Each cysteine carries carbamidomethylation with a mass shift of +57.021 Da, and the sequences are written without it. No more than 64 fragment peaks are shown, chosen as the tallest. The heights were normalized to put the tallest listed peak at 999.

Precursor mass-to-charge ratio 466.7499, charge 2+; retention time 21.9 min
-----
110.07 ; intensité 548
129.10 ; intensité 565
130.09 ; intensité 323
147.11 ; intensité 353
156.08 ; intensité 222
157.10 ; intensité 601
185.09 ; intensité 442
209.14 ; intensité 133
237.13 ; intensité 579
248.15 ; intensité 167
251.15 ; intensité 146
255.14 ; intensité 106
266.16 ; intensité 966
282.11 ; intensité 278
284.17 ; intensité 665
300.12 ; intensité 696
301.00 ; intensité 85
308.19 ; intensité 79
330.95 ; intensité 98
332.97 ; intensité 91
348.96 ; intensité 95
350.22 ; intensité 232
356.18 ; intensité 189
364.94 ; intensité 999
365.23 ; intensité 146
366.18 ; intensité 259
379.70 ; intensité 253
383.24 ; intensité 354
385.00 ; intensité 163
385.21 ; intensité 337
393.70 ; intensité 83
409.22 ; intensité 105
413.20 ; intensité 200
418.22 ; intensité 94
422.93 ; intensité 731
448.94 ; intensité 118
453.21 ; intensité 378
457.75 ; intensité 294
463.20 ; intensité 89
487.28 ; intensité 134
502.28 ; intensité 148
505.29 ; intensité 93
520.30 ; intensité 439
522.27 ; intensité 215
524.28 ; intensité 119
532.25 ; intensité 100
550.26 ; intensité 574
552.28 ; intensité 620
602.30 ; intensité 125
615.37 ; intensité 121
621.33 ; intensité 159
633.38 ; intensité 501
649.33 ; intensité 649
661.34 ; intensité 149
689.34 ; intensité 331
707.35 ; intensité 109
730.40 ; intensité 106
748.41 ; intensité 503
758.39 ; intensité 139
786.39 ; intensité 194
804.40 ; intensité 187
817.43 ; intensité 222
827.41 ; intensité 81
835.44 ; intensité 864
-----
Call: PSDIHVHK - 99%
Calculated mass: 931.4876 Da
Matched intensity: 71%
Measured neutral mass: 931.485 Da
Explained peaks: 110.07 = imm(H), 129.10 = y1-H2O, 130.09 = y1-NH3, 147.11 = y1, 157.10 = a2, 185.09 = b2, 209.14 = HV-CO internal, 237.13 = HV internal, 251.15 = IH internal, 266.16 = y2-H2O, 282.11 = b3-H2O, 284.17 = y2, 300.12 = b3, 350.22 = IHV internal, 365.23 = y3-H2O, 366.18 = DIH internal, 383.24 = y3, 385.21 = a4, 393.70 = b7(2+), 409.22 = y7-H2O(2+), 413.20 = b4, 418.22 = y7(2+), 453.21 = SDIH internal, 457.75 = prec-H2O(2+), 487.28 = IHVH internal, 520.30 = y4, 522.27 = a5, 532.25 = b5-H2O, 550.26 = b5, 621.33 = a6, 633.38 = y5, 649.33 = b6, 730.40 = y6-H2O, 748.41 = y6, 758.39 = a7, 786.39 = b7, 817.43 = y7-H2O, 835.44 = y7

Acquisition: Source organism: Homo sapiens. The peptide ions were fragmented by HCD.